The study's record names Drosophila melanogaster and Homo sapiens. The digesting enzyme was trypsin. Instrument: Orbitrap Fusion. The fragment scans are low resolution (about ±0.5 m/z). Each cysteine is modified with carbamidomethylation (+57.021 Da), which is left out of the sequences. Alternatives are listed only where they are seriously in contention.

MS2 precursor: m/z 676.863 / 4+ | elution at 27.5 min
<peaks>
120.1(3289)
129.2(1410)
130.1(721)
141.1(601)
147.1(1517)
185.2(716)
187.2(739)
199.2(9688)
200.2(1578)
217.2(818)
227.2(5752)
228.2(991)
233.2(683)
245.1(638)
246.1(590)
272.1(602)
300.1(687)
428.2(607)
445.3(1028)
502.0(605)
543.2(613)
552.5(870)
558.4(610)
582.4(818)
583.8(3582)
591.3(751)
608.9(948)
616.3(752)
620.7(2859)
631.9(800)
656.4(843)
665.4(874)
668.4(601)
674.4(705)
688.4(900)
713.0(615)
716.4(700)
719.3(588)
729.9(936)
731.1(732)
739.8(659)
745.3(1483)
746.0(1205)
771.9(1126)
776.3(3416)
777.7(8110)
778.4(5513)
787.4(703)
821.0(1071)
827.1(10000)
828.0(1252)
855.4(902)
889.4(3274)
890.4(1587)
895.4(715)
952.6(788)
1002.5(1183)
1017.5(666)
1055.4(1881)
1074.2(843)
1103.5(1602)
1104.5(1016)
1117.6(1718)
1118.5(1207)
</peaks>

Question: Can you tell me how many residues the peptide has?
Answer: Length: 24 residues.

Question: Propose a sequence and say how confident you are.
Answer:
#1 IIFPSNEDTDKEVITIIGKEESVK 99%

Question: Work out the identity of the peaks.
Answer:
120.1 → F immonium
147.1 → y1
199.2 → a2
227.2 → b2
445.3 → y8++
552.5 → y10++
558.4 → b5
591.3 → y5
608.9 → y11++
719.3 → y6
745.3 → b13++ or y20+++
776.3 → y7
777.7 → y21+++
827.1 → y22+++
889.4 → y8
890.4 → y8 isotope
895.4 → y16++
952.6 → y17++
1002.5 → y9
1074.2 → y19++
1103.5 → y10
1104.5 → y10 isotope
1117.6 → y20++

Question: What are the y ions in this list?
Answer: y1, y5, y6, y7, y8, y9, y10, y11, y16, y17, y19, y20, y21 and y22.

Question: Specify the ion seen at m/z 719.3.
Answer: The m/z 719.3 peak is y6, meaning the last 6 residues (KEESVK), charge 1+.

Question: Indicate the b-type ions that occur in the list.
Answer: b2 and b5.

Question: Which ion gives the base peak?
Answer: Identity of m/z 827.1: y22+++ - the last 22 residues (FPSNEDTDKEVITIIGKEESVK), charge 3+.